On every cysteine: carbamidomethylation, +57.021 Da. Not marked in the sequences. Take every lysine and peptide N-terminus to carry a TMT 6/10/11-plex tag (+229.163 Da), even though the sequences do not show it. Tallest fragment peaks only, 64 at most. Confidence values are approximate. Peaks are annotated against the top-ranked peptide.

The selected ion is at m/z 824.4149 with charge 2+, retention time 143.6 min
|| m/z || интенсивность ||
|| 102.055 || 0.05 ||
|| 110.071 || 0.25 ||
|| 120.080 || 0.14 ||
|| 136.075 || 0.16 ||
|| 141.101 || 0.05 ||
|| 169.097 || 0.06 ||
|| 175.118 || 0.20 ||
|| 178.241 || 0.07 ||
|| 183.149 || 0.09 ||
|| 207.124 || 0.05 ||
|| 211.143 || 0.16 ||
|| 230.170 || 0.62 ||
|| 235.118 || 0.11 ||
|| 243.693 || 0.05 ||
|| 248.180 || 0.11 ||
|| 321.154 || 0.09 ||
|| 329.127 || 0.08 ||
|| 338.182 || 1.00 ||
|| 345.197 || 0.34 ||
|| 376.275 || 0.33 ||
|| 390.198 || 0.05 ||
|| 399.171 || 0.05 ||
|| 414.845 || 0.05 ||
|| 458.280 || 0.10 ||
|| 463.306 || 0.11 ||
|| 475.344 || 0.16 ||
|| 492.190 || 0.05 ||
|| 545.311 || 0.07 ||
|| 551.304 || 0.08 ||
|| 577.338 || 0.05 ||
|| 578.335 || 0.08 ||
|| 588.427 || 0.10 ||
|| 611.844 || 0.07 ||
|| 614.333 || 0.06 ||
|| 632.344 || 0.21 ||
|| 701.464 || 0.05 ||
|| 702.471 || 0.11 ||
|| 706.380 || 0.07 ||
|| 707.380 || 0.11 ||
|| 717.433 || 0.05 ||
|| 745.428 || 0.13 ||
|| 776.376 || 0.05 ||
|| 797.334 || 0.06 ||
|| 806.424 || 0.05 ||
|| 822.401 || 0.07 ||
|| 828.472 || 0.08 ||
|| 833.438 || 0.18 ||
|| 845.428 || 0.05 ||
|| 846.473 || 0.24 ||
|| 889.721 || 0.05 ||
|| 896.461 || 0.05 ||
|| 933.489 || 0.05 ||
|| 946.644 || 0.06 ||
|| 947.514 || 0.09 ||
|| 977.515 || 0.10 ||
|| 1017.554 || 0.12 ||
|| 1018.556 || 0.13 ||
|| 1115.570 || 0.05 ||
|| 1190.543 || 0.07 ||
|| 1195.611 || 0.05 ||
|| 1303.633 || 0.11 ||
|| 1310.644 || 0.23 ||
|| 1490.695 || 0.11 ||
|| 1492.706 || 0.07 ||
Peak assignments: 175.12 [y1 +R], 338.18 [y2 +Y], 1190.54 [y10], 1303.63 [y11 +I], 345.20 [b1 +D], 458.28 [b2 +I], 545.31 [b3 +S], 632.34 [b4 +S], 745.43 [b5 +I], 846.47 [b6 +T], 977.52 [b7 +M], 1195.61 [b9 +FA], 1310.64 [b10 +D], 321.15 [y2-NH3], 614.33 [b4-H2O], 717.43 [a5], 120.08 [F immonium], 136.08 [Y immonium], 230.17 [tag ion]
First choice: DISSITMFADYR
Confidence: 0.99
Mods: only the fixed ones
Calculated mass: 1646.8177 Da
Precursor mass error: -1.5 ppm
Matched intensity: 50%
Protein: Queuosine 5'-phosphate N-glycosylase/hydrolase (C9orf64, A0ABI7WK26)
Position in protein: 230-241
Precursor neutral mass: 1646.815 Da

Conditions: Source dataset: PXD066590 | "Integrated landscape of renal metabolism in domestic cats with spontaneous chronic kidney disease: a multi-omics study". Sample species: Felis catus. Conditions of this sample: material: kidney cortex. Peptides were produced with trypsin as the protease. Which instrument? Orbitrap Fusion Lumos.